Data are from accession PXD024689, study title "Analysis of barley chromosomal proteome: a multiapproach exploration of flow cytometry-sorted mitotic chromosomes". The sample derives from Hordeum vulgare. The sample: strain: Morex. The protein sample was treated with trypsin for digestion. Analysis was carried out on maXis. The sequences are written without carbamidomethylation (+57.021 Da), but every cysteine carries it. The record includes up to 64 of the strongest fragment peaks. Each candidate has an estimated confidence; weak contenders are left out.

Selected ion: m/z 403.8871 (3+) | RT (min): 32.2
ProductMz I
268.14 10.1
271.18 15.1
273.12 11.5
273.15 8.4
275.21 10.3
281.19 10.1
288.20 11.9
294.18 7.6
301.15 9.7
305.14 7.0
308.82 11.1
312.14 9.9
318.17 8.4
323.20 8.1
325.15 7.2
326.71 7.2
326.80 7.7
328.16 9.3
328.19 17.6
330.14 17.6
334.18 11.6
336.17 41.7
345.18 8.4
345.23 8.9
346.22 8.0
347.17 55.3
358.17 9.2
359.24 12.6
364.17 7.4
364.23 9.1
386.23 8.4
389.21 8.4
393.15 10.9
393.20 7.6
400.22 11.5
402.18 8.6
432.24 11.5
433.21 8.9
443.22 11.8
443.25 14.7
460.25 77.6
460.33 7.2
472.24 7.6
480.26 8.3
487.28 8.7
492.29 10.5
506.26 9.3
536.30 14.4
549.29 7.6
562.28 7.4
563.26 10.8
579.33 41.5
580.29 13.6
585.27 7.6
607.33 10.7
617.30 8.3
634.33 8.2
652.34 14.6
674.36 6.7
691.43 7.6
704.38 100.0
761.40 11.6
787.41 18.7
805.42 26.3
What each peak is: 347.17 [y3+], 460.25 [y4+], 607.33 [y5+], 704.38 [y6+], 805.42 [y7+], 506.26 [b5+], 432.24 [b8++], 273.12 [y2-NH3+], 330.14 [y3-NH3+], 443.22 [y4-NH3+], 787.41 [y7-H2O+], 336.17 [PHT internal], 433.21 [FLGD internal], 580.29 [PHTPF internal]
Proposed sequence: GIPHTPFLGDR (confidence 99%)
Molecular formula: C55H84N16O15
Monoisotopic mass: 1208.6302 Da
Precursor mass error: +7.6 ppm
Explained intensity: 45%
From protein: Predicted protein (LOC123402227, F2CWS0)